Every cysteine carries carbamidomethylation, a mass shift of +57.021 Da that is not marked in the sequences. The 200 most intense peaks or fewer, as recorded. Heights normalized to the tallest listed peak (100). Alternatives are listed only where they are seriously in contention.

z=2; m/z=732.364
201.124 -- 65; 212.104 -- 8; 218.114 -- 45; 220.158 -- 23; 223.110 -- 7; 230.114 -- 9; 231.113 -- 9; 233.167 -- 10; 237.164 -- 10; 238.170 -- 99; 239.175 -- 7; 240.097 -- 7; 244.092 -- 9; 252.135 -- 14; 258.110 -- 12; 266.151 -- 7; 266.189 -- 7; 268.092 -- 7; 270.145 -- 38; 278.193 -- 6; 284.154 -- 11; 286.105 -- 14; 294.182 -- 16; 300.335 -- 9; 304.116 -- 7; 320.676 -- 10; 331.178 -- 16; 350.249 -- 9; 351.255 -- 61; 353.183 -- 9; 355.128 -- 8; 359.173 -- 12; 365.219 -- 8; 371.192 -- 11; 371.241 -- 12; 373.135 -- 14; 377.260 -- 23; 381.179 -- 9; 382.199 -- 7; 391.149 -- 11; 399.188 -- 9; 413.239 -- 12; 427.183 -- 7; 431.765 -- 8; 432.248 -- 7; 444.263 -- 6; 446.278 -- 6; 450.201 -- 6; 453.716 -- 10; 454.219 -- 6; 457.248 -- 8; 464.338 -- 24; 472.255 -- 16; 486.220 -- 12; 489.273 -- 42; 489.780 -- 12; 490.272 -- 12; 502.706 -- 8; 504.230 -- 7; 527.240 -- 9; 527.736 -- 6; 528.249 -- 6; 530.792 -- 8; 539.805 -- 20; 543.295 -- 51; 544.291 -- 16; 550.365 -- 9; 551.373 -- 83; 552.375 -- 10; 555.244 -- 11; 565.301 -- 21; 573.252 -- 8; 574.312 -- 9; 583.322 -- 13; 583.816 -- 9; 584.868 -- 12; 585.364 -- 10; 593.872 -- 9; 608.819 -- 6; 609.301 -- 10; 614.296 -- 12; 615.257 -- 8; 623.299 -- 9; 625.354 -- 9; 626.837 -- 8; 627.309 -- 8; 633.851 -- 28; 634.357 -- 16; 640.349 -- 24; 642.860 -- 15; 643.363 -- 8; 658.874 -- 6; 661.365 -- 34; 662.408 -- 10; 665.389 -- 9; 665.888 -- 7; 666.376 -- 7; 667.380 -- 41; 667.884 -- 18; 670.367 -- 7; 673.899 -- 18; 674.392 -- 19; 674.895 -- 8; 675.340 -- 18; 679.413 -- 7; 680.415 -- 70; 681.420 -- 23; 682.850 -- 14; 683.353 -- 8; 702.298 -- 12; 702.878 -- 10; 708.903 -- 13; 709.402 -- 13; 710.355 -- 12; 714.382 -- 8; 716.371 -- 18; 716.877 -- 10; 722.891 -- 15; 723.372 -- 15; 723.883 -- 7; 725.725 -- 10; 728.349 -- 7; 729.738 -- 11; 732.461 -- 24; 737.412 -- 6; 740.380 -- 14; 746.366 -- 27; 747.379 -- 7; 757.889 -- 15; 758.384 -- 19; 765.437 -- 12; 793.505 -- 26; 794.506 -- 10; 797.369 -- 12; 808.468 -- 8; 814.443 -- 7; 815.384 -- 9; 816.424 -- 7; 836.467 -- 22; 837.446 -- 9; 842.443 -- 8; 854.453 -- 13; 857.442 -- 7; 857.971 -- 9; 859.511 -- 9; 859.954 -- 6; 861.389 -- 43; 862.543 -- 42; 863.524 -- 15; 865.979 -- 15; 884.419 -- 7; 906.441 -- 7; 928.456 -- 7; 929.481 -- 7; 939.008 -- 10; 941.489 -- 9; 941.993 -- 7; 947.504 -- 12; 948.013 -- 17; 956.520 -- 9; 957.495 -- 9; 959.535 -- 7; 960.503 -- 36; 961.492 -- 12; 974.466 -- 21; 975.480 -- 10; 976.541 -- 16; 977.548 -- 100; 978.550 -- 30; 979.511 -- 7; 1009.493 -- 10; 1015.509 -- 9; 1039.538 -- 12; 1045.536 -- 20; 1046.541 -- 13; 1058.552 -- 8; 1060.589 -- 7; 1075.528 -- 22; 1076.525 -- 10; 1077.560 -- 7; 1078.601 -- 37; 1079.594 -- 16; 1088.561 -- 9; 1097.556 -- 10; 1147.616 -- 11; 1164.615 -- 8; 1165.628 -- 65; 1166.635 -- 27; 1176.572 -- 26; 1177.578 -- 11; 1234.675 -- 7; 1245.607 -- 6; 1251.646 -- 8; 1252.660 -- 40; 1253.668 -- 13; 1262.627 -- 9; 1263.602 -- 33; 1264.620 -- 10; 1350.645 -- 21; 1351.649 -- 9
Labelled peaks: y9-H3PO4 at 977.548; y2 at 238.170; y5 at 551.373; y6 at 680.415; b2 at 201.124; y11-H3PO4 at 1165.628; y3 at 351.255; y9-H3PO4(2+) at 489.273; y12-H3PO4 at 1252.660; b3-H2O at 270.145; y10-H3PO4 at 1078.601; y8 at 960.503; y11 at 1263.602; y9-H3PO4 M+1 at 978.550; y11-H3PO4 M+1 at 1166.635; y10 at 1176.572; y7 at 793.505; y4 at 464.338; y2-H2O at 220.158; y6 M+1 at 681.420; y9 at 1075.528; y12 at 1350.645; y10-H3PO4(2+) at 539.805; STD-H2O internal at 286.105; y11-H3PO4(2+) at 583.322; y12-H3PO4 M+1 at 1253.668; b5-H2O at 486.220; b4-H2O at 371.192; y10 M+1 at 1177.578; SSTD internal at 391.149; y7 M+1 at 794.506; y9 M+1 at 1076.525; y5 M+1 at 552.375; y6-H2O at 662.408; y12 M+1 at 1351.649; b10-H3PO4 at 1015.509; b8-H3PO4 at 815.384; y11-H2O(2+) at 623.299; y12-H3PO4(2+) at 626.837; y8-H3PO4(2+) at 431.765; b6-H3PO4 at 573.252; y2 M+1 at 239.175; b5 at 504.230; STD internal at 304.116; y11-H2O at 1245.607
Likeliest peptide: LSSTDS(ph)LESLLSK(+4) (confident, 99%)
Mods: phosphorylation on S6 and a SILAC label on K13
Intensity explained: 40%
Backbone bonds with an ion: 11 of 12
From protein: Isoform 2 of HBS1-like protein (HBS1L, Q9Y450-2)
Organism: Homo sapiens

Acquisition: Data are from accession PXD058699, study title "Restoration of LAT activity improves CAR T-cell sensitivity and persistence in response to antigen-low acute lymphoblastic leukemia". The specimen is from Homo sapiens. Recorded for this sample: strain: Jurkat (CD22BBz CAR clone) co-incubated with NALM6; material: cells; time: 15 min co-incubation; extract: phosphopeptides (TiO2 and Fe-NTA enrichment); fraction: high pH fraction 11. Proteins were cut into peptides with trypsin. Spectra from Q Exactive HF-X, fragmentation method HCD.